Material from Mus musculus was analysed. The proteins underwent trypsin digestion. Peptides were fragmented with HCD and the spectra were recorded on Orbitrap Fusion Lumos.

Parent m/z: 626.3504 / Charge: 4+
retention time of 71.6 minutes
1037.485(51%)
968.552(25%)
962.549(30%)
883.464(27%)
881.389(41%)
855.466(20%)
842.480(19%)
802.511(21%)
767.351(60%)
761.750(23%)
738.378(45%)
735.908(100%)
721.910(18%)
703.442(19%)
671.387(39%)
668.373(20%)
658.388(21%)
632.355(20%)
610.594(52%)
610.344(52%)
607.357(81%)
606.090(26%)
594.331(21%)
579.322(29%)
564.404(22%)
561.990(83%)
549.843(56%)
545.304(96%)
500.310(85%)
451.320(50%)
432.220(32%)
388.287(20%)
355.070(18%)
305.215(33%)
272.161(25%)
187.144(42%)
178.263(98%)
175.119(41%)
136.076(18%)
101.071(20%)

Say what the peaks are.
175.119 → y1
432.220 → y3
545.304 → y4
658.388 → y5
500.310 → b3^2
549.843 → b4^2
607.357 → b5^2
671.387 → b6^2
735.908 → b7^2
855.466 → y7-64
968.552 → y8-64
610.344 → prec-64^4
101.071 → imm Q
305.215 → whole tag
610.594 → prec-64^4 13C

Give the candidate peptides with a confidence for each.
[TMTpro]-DFK[TMTpro]VDQEIM[Oxidation]NIIQER
Confidence: high

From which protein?
NADH dehydrogenase [ubiquinone] 1 beta subcomplex subunit 10 (Ndufb10, Q9DCS9), residues 95 to 109.